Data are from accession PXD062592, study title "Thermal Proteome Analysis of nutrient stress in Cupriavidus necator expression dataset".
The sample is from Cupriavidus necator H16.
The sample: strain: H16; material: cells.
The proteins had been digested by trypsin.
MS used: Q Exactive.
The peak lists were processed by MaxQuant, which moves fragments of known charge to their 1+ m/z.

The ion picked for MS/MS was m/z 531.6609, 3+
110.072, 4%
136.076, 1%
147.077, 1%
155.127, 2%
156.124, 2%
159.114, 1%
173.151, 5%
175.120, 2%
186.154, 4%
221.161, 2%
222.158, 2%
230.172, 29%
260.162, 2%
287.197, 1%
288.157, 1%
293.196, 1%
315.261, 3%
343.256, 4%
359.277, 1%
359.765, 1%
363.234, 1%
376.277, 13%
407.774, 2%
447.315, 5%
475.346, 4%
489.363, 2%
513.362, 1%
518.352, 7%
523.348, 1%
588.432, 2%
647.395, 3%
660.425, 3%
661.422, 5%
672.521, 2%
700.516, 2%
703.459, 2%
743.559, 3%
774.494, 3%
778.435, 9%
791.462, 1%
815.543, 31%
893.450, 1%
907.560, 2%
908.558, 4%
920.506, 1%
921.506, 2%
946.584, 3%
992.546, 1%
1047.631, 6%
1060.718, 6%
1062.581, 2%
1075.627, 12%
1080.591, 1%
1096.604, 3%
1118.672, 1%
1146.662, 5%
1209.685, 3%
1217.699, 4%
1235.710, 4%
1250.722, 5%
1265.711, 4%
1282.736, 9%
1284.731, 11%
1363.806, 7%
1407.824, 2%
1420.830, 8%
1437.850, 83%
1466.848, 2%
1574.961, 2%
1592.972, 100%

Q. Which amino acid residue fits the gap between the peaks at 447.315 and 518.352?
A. Peak-to-peak difference 71.037; matches alanine (A), residue mass 71.037.

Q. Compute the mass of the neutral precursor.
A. 1591.961 Da, calculated as (m/z − 1.00728) × 3.

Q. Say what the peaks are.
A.
ion	m/z
y1	376.277
y2	447.315
y3	518.352
y4	647.395
y5	778.435
y7	1250.722
b1	343.256
b2	700.516
b3	815.543
b4	946.584
b5	1075.627
b6	1146.662
b7	1217.699
a1	315.261
a2	672.521
a5	1047.631
a6	1118.672
precursor	1592.972
intact tag	230.172

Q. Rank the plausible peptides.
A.
* (+229.16)-LK(+229.16)DMEAAK(+229.16)	99%

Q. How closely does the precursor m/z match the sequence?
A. The calculated m/z is 531.6598, so the error is +2.1 ppm.

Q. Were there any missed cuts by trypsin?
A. 1 left uncut: after K2.

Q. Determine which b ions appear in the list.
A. b1, b2, b3, b4, b5, b6 and b7.